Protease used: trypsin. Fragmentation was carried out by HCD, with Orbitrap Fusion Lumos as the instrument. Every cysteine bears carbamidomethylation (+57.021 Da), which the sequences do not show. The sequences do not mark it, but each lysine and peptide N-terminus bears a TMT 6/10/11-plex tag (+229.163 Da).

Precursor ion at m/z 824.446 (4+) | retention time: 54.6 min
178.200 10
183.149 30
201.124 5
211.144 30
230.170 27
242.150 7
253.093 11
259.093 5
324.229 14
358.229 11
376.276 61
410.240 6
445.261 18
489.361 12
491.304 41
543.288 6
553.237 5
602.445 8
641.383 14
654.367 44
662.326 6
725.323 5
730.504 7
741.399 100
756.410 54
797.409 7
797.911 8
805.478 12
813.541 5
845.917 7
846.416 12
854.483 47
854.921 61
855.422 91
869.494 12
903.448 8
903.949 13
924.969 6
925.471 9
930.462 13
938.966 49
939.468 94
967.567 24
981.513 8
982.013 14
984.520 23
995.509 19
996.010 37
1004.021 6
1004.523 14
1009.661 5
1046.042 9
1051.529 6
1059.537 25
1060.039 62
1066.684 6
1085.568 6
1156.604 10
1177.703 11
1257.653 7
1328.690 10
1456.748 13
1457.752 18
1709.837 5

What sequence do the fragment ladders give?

Precursor at m/z 824.446 and 4+, hence neutral mass 3293.755 Da.

y series (read from the C-terminus; start 19.018, water plus a proton):
y1 376.276: +357.258 = K(+229.16)
y2 491.304: +115.028 = D
y3 654.367: +163.063 = Y
y4 741.399: +87.032 = S
y5 854.483: +113.084 = L/I
y6 967.567: +113.084 = L/I
y8 1177.703: +210.136 = a mass that would fit L/I + P
Going from the last y ion to the whole peptide (MH+): 2117.06 = a gap, left open

b series, N-terminal end first, starting from the mass of a proton (1.007):
b1 358.229: +357.222 = Q with the terminal +229.16
b2 445.261: +87.032 = S
b4 641.383: +196.122 = a mass that would fit P + V
b5 756.410: +115.027 = D
b6 869.494: +113.084 = L/I
b7 984.520: +115.026 = D
b8 1085.568: +101.048 = T
b9 1156.604: +71.036 = A
b10 1257.653: +101.049 = T
b11 1328.690: +71.037 = A
b12 1456.748: +128.058 = Q

Between the cleavages of b 1456.748 and y 1177.703, by the precursor mass: 661.32 = a gap, left open

These steps get as far as QS[196.122]DLDTATAQ[661.32][210.136]LLSYDK, leaving the gaps open. L = Leu or Ile.

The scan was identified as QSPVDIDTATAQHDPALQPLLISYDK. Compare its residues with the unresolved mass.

PV accounts for the 196.122 gap (calc. 196.121).
HDPALQ accounts for the 661.32 gap (calc. 661.318).
PL accounts for the 210.136 gap (calc. 210.137).
Calculated mass 3293.755 Da; observed 3293.755 Da.

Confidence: high
Fragment matches: 741.399 y(4), 939.468 b(16)^2 13C, 855.422 b(14)^2 13C, 1060.039 b(18)^2 13C, 854.921 b(14)^2, 376.276 y(1), 756.410 b(5), 938.966 b(16)^2, 854.483 y(5), 654.367 y(3), 491.304 y(2), 996.010 b(17)^2 13C, 211.144 internal PL, 183.149 internal PL-CO, 230.170 intact tag, 1059.537 b(18)^2, 967.567 y(6), 984.520 b(7), 995.509 b(17)^2, 1457.752 b(12) 13C, 445.261 b(2), 641.383 b(4), 324.229 internal PLL, 1456.748 b(12), 903.949 b(15)^2 13C, 930.462 b(16)-NH3^2, 869.494 b(6), 846.416 b(14)-NH3^2, 253.093 internal HD, 1177.703 y(8), 358.229 b(1), 1328.690 b(11), 1156.604 b(9), 903.448 b(15)^2, 797.911 b(13)^2 13C, 797.409 b(13)^2, 242.150 internal LQ, 1257.653 b(10), 845.917 b(14)-H2O^2, 1085.568 b(8), 410.240 internal PALQ, 201.124 internal IS